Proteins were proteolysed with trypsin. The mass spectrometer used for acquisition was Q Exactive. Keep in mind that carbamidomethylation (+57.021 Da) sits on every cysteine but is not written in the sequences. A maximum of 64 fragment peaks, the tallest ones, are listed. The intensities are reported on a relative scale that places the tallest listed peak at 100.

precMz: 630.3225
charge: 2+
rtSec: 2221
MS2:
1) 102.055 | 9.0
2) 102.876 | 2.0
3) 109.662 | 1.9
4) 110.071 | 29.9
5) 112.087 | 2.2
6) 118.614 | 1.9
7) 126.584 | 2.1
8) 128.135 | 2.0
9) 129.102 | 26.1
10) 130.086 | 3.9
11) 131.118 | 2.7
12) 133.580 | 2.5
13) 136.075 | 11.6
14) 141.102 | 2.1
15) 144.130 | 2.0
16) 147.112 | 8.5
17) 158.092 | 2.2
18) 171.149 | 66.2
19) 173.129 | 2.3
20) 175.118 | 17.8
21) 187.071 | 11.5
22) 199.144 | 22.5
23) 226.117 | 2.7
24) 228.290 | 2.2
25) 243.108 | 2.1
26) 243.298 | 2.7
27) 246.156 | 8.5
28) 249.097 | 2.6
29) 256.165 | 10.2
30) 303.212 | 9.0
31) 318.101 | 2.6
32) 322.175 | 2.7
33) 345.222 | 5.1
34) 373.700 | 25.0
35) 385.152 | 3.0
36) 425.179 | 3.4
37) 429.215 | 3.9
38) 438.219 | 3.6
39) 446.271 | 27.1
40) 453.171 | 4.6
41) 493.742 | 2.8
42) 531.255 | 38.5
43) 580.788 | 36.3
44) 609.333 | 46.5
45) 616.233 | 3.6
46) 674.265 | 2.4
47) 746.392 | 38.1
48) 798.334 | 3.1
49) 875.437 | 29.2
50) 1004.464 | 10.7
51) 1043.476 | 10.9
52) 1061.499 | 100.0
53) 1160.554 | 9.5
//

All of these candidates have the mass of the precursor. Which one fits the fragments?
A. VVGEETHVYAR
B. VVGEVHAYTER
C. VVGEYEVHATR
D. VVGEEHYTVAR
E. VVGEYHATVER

Choice D (VVGEEHYTVAR).

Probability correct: 0.99
Ions assigned:
- imm(E), 102.055
- imm(H), 110.071
- imm(R-NH3), 112.087
- imm(Y), 136.075
- y1-NH3, 158.092
- a2, 171.149
- y1, 175.118
- int(GE), 187.071
- b2, 199.144
- y2, 246.156
- b3, 256.165
- y3, 345.222
- y6(2+), 373.700
- y7-H2O(2+), 429.215
- y7(2+), 438.219
- y4, 446.271
- int(GEEH), 453.171
- y8-H2O(2+), 493.742
- y9(2+), 531.255
- y10(2+), 580.788
- y5, 609.333
- y6, 746.392
- y7, 875.437
- y9, 1061.499
- y10, 1160.554